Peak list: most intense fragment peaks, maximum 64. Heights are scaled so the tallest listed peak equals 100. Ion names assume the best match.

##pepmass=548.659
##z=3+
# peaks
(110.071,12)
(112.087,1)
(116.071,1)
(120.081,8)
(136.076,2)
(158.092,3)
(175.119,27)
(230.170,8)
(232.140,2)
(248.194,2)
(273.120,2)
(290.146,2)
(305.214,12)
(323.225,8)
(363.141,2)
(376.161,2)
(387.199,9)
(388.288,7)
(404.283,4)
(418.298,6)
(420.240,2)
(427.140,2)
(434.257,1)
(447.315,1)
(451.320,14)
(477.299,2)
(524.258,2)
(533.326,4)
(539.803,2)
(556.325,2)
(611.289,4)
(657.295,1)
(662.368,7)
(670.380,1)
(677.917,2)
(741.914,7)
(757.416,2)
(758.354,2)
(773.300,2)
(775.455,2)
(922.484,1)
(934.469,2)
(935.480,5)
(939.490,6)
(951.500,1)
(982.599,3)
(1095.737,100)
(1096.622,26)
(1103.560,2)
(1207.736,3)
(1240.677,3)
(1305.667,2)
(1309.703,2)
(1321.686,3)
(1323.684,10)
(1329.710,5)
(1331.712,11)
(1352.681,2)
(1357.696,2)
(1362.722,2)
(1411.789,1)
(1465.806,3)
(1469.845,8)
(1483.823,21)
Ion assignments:
175.119 y1
305.214 intact tag
120.081 Imm-F
1469.845 b7
662.368 b3
533.326 b2
404.283 b1
158.092 y1-NH3
1240.677 y7
982.599 y5
556.325 y6 2+
273.120 y2-NH3
775.455 b4
290.146 y2
677.917 b6 2+
112.087 Imm-R-NH3
Top hit: [TMTpro]-VEELK[TMTpro]FDR (prob. 0.99)
Formula: C62[13C]14H124N14[15N]4O21 | Monoisotopic mass: 1642.9540 Da | Intensity explained: 22% | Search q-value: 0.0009 | Protein match: Protein HTATIP2 (Htatip2, Q9Z2G9) | Residues: 154-161 | Taxon: Mus musculus | Observed mass: 1642.955 Da

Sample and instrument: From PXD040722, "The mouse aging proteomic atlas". The sample comes from Mus musculus. Sample details: strain: C57BL/6J; genotype: wild type; mixed in run: ages 6, 15, 24 and 30 months. The peptides result from digestion with trypsin. Mass spectrometer: Orbitrap Fusion Lumos.